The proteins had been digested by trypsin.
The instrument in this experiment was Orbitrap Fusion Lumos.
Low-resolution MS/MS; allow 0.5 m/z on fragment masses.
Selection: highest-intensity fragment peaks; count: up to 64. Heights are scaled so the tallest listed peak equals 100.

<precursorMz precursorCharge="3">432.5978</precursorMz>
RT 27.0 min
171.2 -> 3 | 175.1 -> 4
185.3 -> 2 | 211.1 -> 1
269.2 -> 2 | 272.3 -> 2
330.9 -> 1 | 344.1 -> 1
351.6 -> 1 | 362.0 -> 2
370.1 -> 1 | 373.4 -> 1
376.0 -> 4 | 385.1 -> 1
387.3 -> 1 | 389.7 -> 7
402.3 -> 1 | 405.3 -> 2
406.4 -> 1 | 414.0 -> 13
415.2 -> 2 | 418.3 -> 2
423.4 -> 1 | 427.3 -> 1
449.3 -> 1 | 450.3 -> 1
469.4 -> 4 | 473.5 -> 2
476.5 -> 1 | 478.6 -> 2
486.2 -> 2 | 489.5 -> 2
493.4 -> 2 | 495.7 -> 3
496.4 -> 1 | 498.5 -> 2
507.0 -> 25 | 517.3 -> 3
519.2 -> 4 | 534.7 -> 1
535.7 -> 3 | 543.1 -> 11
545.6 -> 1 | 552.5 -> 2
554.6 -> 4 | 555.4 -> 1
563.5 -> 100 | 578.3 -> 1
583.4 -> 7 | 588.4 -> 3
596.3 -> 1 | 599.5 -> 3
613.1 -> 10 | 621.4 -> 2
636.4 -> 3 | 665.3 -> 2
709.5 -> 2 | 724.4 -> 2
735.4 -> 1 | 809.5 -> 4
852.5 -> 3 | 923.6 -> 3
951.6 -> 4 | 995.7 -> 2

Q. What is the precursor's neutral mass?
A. Result 1294.772 Da; calc: (m/z − 1.00728) × 3.

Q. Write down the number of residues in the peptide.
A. Residues: 14.

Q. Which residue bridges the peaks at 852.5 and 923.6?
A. The gap comes to 71.1. The residue that fits is alanine (A), residue mass 71.0.

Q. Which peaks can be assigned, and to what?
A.
b2+ 171.2
y1+ 175.1
y11++ 507.0
y12++ 563.5
b8-H2O+ 621.4
b10+ 852.5
b11+ 923.6
y11-NH3+ 995.7

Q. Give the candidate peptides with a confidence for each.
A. GLLGIGAGNVAVVR [98%]